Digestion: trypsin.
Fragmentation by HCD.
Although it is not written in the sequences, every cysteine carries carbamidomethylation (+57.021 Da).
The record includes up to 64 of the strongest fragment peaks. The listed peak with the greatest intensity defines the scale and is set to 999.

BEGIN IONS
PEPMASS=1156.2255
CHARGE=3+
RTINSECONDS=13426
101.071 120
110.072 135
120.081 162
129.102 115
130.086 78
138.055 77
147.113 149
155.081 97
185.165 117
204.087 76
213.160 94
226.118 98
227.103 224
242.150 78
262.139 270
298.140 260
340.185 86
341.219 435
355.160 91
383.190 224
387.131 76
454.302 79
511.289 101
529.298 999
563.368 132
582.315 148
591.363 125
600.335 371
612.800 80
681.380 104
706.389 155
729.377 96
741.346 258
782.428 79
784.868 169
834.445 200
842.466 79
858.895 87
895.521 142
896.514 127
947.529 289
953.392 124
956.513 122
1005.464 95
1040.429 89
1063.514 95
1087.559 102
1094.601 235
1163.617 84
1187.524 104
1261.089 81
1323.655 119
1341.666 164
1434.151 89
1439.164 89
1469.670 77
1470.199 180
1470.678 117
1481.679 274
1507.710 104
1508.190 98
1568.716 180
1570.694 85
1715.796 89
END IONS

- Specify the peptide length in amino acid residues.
  30 residues long.

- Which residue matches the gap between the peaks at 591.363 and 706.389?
  For a gap of 115.026, the match is aspartate (D), with residue mass 115.027.

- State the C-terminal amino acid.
  Residue: lysine (K).

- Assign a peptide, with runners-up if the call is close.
  VIQLHDQLFSCPEALFSPCHMNLEAPGIDK, 99%

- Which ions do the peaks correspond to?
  [(101.071, "Imm-Q"), (110.072, "Imm-H"), (120.081, "Imm-F"), (129.102, "y1-H2O"), (130.086, "y1-NH3"), (147.113, "y1"), (155.081, "int(PG)"), (185.165, "a2"), (213.160, "b2"), (226.118, "int(APG)"), (227.103, "int(PE)"), (242.150, "int(IQ)"), (262.139, "y2"), (298.140, "int(PEA)"), (341.219, "b3"), (355.160, "int(EAPG)"), (383.190, "int(PGID)"), (387.131, "int(CPE)"), (454.302, "b4"), (511.289, "y5-H2O"), (529.298, "y5"), (563.368, "a5"), (591.363, "b5"), (600.335, "y6"), (612.800, "y11^2"), (706.389, "b6"), (729.377, "y7"), (741.346, "y13^2"), (784.868, "y14^2"), (834.445, "b7"), (842.466, "y8"), (947.529, "b8"), (956.513, "y9"), (1063.514, "y19^2"), (1094.601, "b9"), (1163.617, "b10-H2O"), (1323.655, "b11-H2O"), (1341.666, "b11"), (1469.670, "b25^2"), (1481.679, "y13"), (1568.716, "y14"), (1715.796, "y15")]

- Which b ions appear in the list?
  b2, b3, b4, b5, b6, b7, b8, b9, b11 and b25.